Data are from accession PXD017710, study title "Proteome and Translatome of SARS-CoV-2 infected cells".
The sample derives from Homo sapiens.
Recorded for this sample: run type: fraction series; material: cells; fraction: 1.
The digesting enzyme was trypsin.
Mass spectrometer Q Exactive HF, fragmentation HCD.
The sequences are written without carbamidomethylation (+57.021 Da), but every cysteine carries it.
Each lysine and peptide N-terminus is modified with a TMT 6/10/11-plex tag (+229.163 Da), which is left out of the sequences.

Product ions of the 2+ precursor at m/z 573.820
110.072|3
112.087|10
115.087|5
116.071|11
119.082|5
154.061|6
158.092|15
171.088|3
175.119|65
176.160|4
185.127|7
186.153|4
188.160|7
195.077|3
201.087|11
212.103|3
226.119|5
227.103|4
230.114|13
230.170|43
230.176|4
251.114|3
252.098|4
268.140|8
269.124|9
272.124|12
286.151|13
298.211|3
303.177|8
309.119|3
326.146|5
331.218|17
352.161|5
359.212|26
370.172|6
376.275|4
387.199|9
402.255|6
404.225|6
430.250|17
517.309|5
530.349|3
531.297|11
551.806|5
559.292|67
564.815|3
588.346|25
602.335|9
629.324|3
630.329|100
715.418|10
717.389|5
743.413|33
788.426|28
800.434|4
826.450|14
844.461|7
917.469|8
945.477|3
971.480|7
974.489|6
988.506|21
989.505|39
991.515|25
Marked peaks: 630.329 is b4, 559.292 is b3, 175.119 is y1, 230.170 is whole tag, 743.413 is b5, 788.426 is y7, 359.212 is b1, 588.346 is y5, 331.218 is a1, 430.250 is b2, 158.092 is y1-17, 826.450 is b6-18, 230.114 is internal-TQ, 286.151 is y2-17, 272.124 is internal-AEA, 531.297 is a3, 201.087 is internal-AE, 715.418 is a5, 112.087 is imm R-17, 602.335 is a4, 387.199 is y3-17, 303.177 is y2, 185.127 is internal-AL, 844.461 is b6, 404.225 is y3, 402.255 is a2, 717.389 is y6, 517.309 is y4, 564.815 is p-18^2+, 212.103 is internal-TQ-18
Interpretation: EAEALTQR [high]
Modifications: only the fixed ones | Formula: C45[13C]4H84N13[15N]O17 | Calculated mass: 1145.6243 Da | Share of listed intensity explained: 72% | Backbone bonds with an ion: 7 of 7 | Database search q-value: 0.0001 | Protein match: Myosin-14 (MYH14, Q7Z406) | Residues: 1417-1424 | Species: Homo sapiens